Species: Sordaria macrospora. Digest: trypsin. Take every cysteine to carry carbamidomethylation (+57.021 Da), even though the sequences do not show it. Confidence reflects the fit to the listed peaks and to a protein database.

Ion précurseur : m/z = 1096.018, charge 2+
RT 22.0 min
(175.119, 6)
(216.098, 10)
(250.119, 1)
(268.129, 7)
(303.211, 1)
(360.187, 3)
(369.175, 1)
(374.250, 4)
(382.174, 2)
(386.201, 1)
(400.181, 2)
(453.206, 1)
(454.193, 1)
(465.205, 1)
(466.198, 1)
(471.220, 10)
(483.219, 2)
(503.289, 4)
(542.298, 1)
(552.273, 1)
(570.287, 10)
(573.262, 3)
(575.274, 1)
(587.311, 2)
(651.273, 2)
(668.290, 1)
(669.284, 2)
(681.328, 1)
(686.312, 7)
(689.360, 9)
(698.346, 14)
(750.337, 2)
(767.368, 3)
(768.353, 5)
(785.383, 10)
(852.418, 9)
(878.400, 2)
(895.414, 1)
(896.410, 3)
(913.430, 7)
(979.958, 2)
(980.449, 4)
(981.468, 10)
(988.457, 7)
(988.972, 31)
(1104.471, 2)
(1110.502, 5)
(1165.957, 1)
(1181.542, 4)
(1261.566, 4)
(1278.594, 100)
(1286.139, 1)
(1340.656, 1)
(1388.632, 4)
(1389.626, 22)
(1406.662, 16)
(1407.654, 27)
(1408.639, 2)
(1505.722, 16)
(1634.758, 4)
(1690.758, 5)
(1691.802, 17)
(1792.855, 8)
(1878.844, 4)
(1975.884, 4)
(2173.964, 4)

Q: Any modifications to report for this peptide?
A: No, none.

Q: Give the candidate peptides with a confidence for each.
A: TNPSTGQVQPAEEYGEEAKR, probability 99%

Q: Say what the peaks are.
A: 175.119: y1; 303.211: y2; 374.250: y3; 503.289: y4; 689.360: y6; 852.418: y7; 981.468: y8; 1110.502: y9; 1181.542: y10; 1278.594: y11; 1406.662: y12; 1505.722: y13; 988.457: y18(2+); 216.098: b2; 400.181: b4; 686.312: b7; 785.383: b8; 913.430: b9; 1261.566: y11-NH3; 1388.632: y12-H2O; 1389.626: y12-NH3; 979.958: y18-NH3(2+); 382.174: b4-H2O; 483.219: b5-H2O; 668.290: b7-H2O; 669.284: b7-NH3; 767.368: b8-H2O; 768.353: b8-NH3; 895.414: b9-H2O; 896.410: b9-NH3; 386.201: internal TGQV; 471.220: internal PSTGQ; 570.287: internal PSTGQV; 1407.654: y12 13C

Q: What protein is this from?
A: Probable endonuclease LCL3 (SMACR_05033, A0A8S9A2R0), residues 208 to 227.

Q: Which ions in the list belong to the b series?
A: b2, b4, b7, b8 and b9.

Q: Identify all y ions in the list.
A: y1, y2, y3, y4, y6, y7, y8, y9, y10, y11, y12, y13 and y18.

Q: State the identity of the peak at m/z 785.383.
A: The m/z 785.383 peak is b8, meaning the first 8 residues (TNPSTGQV), charge 1+.